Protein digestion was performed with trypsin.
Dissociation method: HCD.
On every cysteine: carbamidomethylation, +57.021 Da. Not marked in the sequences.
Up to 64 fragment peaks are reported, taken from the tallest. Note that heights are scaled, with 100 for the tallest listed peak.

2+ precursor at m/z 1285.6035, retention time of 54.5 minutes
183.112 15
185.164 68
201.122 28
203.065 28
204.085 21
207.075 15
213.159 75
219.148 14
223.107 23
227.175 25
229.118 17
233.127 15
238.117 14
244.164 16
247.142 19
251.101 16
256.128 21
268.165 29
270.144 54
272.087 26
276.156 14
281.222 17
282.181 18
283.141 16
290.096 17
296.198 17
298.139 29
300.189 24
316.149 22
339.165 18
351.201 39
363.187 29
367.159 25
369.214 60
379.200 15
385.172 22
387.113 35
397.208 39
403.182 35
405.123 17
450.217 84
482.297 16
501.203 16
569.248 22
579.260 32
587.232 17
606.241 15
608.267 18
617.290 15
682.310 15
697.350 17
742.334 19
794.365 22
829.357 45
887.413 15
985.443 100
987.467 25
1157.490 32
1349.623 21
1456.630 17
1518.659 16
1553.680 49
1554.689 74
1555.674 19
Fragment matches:
ion	m/z
y2	276.156
y3	363.187
y4	450.217
y5	579.260
y6	742.334
y7	829.357
y9	985.443
y11	1157.490
y14	1456.630
y15	1553.680
b2	213.159
b3	300.189
b3-H2O	282.181
b4-H2O	369.214
b5-H2O	482.297
a2	185.164
internal IPG	268.165
internal SDS-H2O	272.087
internal SDS	290.096
internal SID-H2O	298.139
internal SID	316.149
internal PGLE	397.208
internal SSID	403.182
internal DSDS	405.123
y15+i	1554.689
Candidate peptides:
1) LVSSIDSDSIPGLEGN[Deamidated]GVSYESSEK | secure
Chemical formula: C108H172N26O46
Matched intensity: 55%
Bond coverage: 12 of 24
Neutral mass: 2569.192 Da
Residues whose order the peaks leave open: L1-V2, S4-I10, G12-E14, G15-N16, G17-V18, E24-K25